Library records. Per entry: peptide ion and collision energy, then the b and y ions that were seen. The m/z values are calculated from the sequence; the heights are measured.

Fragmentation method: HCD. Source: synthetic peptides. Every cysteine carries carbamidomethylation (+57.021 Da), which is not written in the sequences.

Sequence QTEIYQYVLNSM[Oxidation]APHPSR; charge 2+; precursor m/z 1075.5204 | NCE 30
175.119=9 y1 / 230.114=24 b2 / 359.156=50 b3 / 359.204=100 y3 / 472.240=43 b4 / 593.315=75 y5 / 635.304=24 b5 / 664.353=27 y6 / 694.343=5 y12(2+) / 758.372=5 y13(2+) /
763.362=15 b6 / 811.388=16 y7 / 839.904=21 y14(2+) / 896.446=8 y15(2+) / 898.420=46 y8 / 926.425=16 b7 / 960.967=20 y16(2+) / 1012.463=68 y9 / 1025.494=27 b8 / 1125.547=82 y10 /
1138.578=7 b9 / 1224.615=67 y11 / 1387.679=72 y12 / 1515.737=40 y13

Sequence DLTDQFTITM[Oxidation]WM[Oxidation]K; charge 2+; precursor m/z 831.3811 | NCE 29
147.113=19 y1 / 229.118=75 b2 / 294.148=29 y2 / 330.166=35 b3 / 445.193=15 b4 / 480.228=39 y3 / 573.251=18 b5 / 609.288=4 y9(2+) / 627.263=31 y4 / 720.320=17 b6 /
728.311=100 y5 / 821.368=7 b7 / 841.395=40 y6 / 934.452=4 b8 / 942.442=94 y7 / 1089.511=65 y8 / 1182.535=4 b10 / 1217.569=14 y9 / 1332.596=19 y10 / 1433.644=6 y11

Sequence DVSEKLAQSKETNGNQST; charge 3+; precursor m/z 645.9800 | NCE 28
120.066=100 y1 / 207.098=93 y2 / 215.103=96 b2 / 302.135=12 b3 / 335.156=13 y3 / 431.177=8 b4 / 559.272=12 b5 / 608.314=21 b11(2+) / 658.838=19 b12(2+) / 672.356=33 b6 /
715.860=26 b13(2+) / 743.393=30 b7 / 744.370=47 b14(2+) / 753.381=11 y14(2+) / 801.392=90 b15(2+) / 861.419=33 y16(2+) / 865.421=94 b16(2+) / 871.452=30 b8 / 908.937=18 b17(2+) / 958.484=13 b9

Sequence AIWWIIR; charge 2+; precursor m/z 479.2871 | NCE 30
175.119=11 y1 / 185.128=12 b2 / 288.203=8 y2 / 371.208=4 b3 / 387.227=9 y5(2+) / 401.287=30 y3 / 557.287=1 b4 / 587.366=64 y4 / 773.446=100 y5 / 886.530=1 y6